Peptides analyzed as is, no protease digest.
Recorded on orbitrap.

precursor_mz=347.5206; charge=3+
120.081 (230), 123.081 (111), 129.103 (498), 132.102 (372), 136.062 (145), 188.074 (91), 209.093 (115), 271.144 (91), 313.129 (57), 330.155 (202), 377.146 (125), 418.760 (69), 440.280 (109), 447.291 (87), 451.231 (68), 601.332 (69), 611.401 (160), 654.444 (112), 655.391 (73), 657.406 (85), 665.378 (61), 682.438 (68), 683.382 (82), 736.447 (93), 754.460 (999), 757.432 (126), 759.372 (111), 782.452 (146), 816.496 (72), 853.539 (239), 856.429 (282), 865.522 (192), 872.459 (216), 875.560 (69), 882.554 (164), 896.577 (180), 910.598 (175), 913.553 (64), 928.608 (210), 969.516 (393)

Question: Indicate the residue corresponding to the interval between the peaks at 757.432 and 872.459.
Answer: The separation is 115.027, consistent with aspartate (D) at residue mass 115.027.

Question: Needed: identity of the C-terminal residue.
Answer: Leucine or isoleucine (L/I)

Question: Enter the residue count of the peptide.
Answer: Length: 9 residues.

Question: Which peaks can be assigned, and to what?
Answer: y1 at 132.102, y5 at 601.332, y6 at 757.432, y7 at 872.459, y8 at 969.516

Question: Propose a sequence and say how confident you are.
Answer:
* APDRPSREL 0.99

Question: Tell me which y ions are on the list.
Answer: y1, y5, y6, y7 and y8.

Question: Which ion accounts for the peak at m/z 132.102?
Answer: The signal at m/z 132.102 corresponds to y1, namely the last residue (L), charge 1+.

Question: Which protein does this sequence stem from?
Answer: Cytosolic iron-sulfur assembly component 3 (CIAO3, Q9H6Q4), residues 408 to 416.

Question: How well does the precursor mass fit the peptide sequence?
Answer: A theoretical m/z of 347.5210 puts the error at -1.0 ppm.